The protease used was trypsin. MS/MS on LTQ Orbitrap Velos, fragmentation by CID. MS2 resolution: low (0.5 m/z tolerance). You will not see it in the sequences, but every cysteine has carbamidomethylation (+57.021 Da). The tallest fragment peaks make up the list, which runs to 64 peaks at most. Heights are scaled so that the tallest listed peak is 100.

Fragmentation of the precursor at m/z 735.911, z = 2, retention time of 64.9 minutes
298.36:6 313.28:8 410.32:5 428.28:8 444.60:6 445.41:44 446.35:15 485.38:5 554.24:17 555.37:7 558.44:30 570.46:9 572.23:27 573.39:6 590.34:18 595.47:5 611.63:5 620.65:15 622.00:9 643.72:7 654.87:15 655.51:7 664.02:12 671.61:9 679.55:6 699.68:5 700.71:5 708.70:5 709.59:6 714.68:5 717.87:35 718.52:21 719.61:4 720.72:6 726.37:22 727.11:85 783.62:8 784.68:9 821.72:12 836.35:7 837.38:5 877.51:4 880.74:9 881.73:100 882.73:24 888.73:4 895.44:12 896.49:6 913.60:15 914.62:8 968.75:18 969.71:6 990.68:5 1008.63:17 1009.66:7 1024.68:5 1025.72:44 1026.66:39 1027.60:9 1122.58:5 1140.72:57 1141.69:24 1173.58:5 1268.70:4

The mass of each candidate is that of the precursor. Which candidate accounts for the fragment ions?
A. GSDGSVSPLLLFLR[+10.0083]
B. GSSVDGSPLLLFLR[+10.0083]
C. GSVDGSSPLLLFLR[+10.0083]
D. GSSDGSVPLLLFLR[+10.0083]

B: GSSVDGSPLLLFLR[+10.0083].

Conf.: 99%
Fragment assignments: 881.73 is y7 | 727.11 is parent-18^2 | 1140.72 is y10 | 1025.72 is y9 | 445.41 is y3 | 558.44 is y4 | 882.73 is y7 iso1 | 1141.69 is y10 iso1 | 968.75 is y8 | 590.34 is b7 | 1008.63 is b11-18 | 620.65 is y11^2 | 913.60 is b10 | 664.02 is y12^2 | 671.61 is y5 | 784.68 is y6 | 313.28 is b4-18 | 914.62 is b10 iso1 | 428.28 is b5-18 | 298.36 is y2 | 969.71 is y8 iso1 | 485.38 is b6-18 | 1173.58 is b12 | 1268.70 is b13-18